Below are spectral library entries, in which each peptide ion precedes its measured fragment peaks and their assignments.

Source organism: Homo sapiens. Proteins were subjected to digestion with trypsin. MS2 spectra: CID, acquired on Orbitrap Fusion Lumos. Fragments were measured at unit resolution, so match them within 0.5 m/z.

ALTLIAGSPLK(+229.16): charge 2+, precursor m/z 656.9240
1) 230.08:3
2) 329.28:3
3) 376.26:14 "y1"
4) 381.15:8 "b4-H2O"
5) 399.10:8 "b4"
6) 429.06:3
7) 452.24:5
8) 470.21:7
9) 484.26:4 "a5"
10) 489.17:4
11) 494.30:7 "b5-H2O"
12) 498.26:3
13) 512.27:19 "b5"
14) 513.22:4 "b5 13C"
15) 555.32:5 "a6"
16) 565.29:18 "b6-H2O"
17) 566.28:4 "b6-H2O 13C"
18) 583.31:33 "b6"
19) 584.35:6 "b6 13C"
20) 585.46:4
21) 586.36:100 "y3"
22) 587.39:14 "y3 13C"
23) 588.55:3
24) 589.51:3
25) 602.37:3
26) 614.29:6
27) 619.37:7
28) 621.49:4
29) 622.38:5 "b7-H2O"
30) 623.39:3 "b7-H2O 13C"
31) 624.78:7
32) 632.56:3
33) 633.91:3
34) 635.68:4
35) 637.24:3
36) 639.00:14
37) 640.23:18 "b7"
38) 641.37:8 "b7 13C"
39) 645.60:4
40) 648.03:57 "precursor-H2O 2+"
41) 673.37:24 "y4"
42) 674.28:5 "y4 13C"
43) 687.38:3
44) 691.29:3
45) 702.84:3
46) 709.34:28 "b8-H2O"
47) 710.34:7 "b8-H2O 13C"
48) 712.43:6 "y5-H2O"
49) 720.36:3
50) 721.55:3
51) 727.40:53 "b8"
52) 728.38:9 "b8 13C"
53) 730.42:60 "y5"
54) 731.39:14 "y5 13C"
55) 758.04:3
56) 760.86:4
57) 776.11:4
58) 783.46:5 "y6-H2O"
59) 801.48:41 "y6"
60) 802.42:9 "y6 13C"
61) 820.71:3
62) 914.52:8 "y7"
63) 937.48:5 "b10"
64) 985.51:9
Match probability: 0.99

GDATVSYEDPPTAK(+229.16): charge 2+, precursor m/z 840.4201
1) 327.14:2
2) 376.27:8 "y1"
3) 426.20:10 "b5-H2O"
4) 444.06:5 "b5"
5) 447.34:4 "y2"
6) 495.22:1
7) 513.13:2 "b6-H2O"
8) 531.39:2
9) 542.12:2
10) 548.31:1 "y3"
11) 559.22:2
12) 594.19:2
13) 618.80:1
14) 645.40:7 "y4"
15) 647.66:1
16) 658.16:5
17) 659.27:2
18) 668.28:2
19) 676.32:6 "b7-H2O"
20) 681.25:2
21) 688.19:3
22) 694.31:4 "b7"
23) 695.21:2 "b7 13C"
24) 718.80:2
25) 741.56:2
26) 742.45:100 "y5"
27) 743.46:12 "y5 13C"
28) 766.23:1
29) 777.99:2
30) 785.46:1
31) 787.25:7
32) 795.45:1
33) 805.29:8 "b8-H2O"
34) 807.26:1
35) 809.42:1
36) 814.70:1
37) 822.42:8
38) 823.31:7 "b8"
39) 824.15:2 "b8 13C"
40) 831.45:5 "precursor-H2O 2+"
41) 857.44:20 "y6"
42) 858.50:4 "y6 13C"
43) 902.30:3
44) 903.36:2
45) 920.34:8 "b9-H2O"
46) 921.31:2 "b9-H2O 13C"
47) 938.30:46 "b9"
48) 939.31:8 "b9 13C"
49) 947.55:1
50) 959.58:5
51) 986.48:19 "y7"
52) 987.50:4 "y7 13C"
53) 1008.70:1
54) 1009.45:3
55) 1035.32:2
56) 1149.56:9 "y8"
57) 1150.62:2 "y8 13C"
58) 1233.50:3 "b12"
59) 1236.61:27 "y9"
60) 1237.60:7 "y9 13C"
61) 1286.55:2
62) 1304.56:8 "b13"
63) 1305.53:2 "b13 13C"
64) 1335.71:2
Match probability: 0.99

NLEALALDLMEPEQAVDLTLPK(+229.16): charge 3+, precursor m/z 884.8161
1) 376.30:4 "y1"
2) 472.31:2
3) 473.34:86 "y2"
4) 474.33:23 "y2 13C"
5) 586.43:7 "y3"
6) 587.40:3 "y3 13C"
7) 612.35:2 "b6"
8) 687.47:5 "y4"
9) 688.40:2 "y4 13C"
10) 708.40:2
11) 711.40:2
12) 720.60:9 "y11 2+ or b13 2+"
13) 725.41:3 "b7"
14) 726.44:2
15) 776.01:2
16) 785.23:11 "y12 2+"
17) 786.06:3
18) 836.39:3
19) 837.27:2
20) 840.43:3 "b8"
21) 841.56:3
22) 850.73:5
23) 854.45:2
24) 869.69:5
25) 915.56:2 "y6"
26) 927.22:3
27) 949.57:7
28) 950.47:4
29) 953.57:7 "b9"
30) 954.53:5 "b9 13C"
31) 955.59:2
32) 965.43:3
33) 966.48:2
34) 967.55:2
35) 968.64:3
36) 983.79:7
37) 984.53:2
38) 1016.63:2
39) 1021.65:2
40) 1025.38:20 "b19-H2O 2+ or b19-NH3 2+"
41) 1026.10:6
42) 1034.32:12 "b19 2+"
43) 1034.95:4
44) 1067.71:2 "y8-H2O"
45) 1068.66:2 "y8-H2O 13C"
46) 1073.14:3
47) 1078.57:8
48) 1079.59:5
49) 1080.65:2
50) 1081.94:100 "b20-H2O 2+"
51) 1082.64:34
52) 1083.74:3
53) 1084.57:16 "b10"
54) 1085.57:11 "b10 13C"
55) 1086.49:3
56) 1090.92:20 "b20 2+"
57) 1091.57:6
58) 1096.57:2
59) 1097.63:2
60) 1209.58:3
61) 1210.59:2
62) 1213.62:16 "b11"
63) 1214.64:14 "b11 13C"
64) 1215.68:2
Match probability: 0.98

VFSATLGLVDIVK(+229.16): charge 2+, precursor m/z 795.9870
1) 376.20:100 "y1"
2) 377.12:9
3) 454.27:5
4) 473.31:11
5) 475.28:69 "y2"
6) 476.19:8 "y2 13C"
7) 562.33:10
8) 563.32:8
9) 583.24:7
10) 588.38:30 "y3"
11) 601.31:21 "b6-H2O"
12) 602.17:4 "b6-H2O 13C"
13) 619.20:18 "b6"
14) 624.26:7
15) 633.36:6
16) 634.31:7
17) 635.29:4
18) 658.31:5 "b7-H2O"
19) 661.40:6
20) 676.30:5 "b7"
21) 699.45:4
22) 703.43:88 "y4"
23) 704.37:16 "y4 13C"
24) 723.24:6
25) 742.60:5
26) 753.39:9
27) 771.43:35 "b8-H2O"
28) 772.44:9 "b8-H2O 13C"
29) 775.49:4
30) 778.02:12
31) 787.12:16 "precursor-H2O 2+"
32) 802.45:41 "y5"
33) 803.46:9 "y5 13C"
34) 852.46:7
35) 867.58:14
36) 868.48:6
37) 870.49:28 "b9-H2O"
38) 871.46:5
39) 888.47:24 "b9"
40) 889.52:6 "b9 13C"
41) 912.52:13
42) 915.53:18 "y6"
43) 916.45:4 "y6 13C"
44) 972.58:73 "y7"
45) 973.55:20 "y7 13C"
46) 974.78:4
47) 990.43:34
48) 1003.51:14 "b10"
49) 1004.59:5 "b10 13C"
50) 1005.50:10
51) 1080.57:5
52) 1085.68:11 "y8"
53) 1086.59:4 "y8 13C"
54) 1098.60:24 "b11-H2O"
55) 1099.60:6
56) 1116.56:32 "b11"
57) 1117.60:10 "b11 13C"
58) 1118.67:7
59) 1179.66:6
60) 1186.75:5 "y9"
61) 1197.67:30 "b12-H2O"
62) 1198.67:11 "b12-H2O 13C"
63) 1215.67:54 "b12"
64) 1216.70:15 "b12 13C"
Match probability: 0.99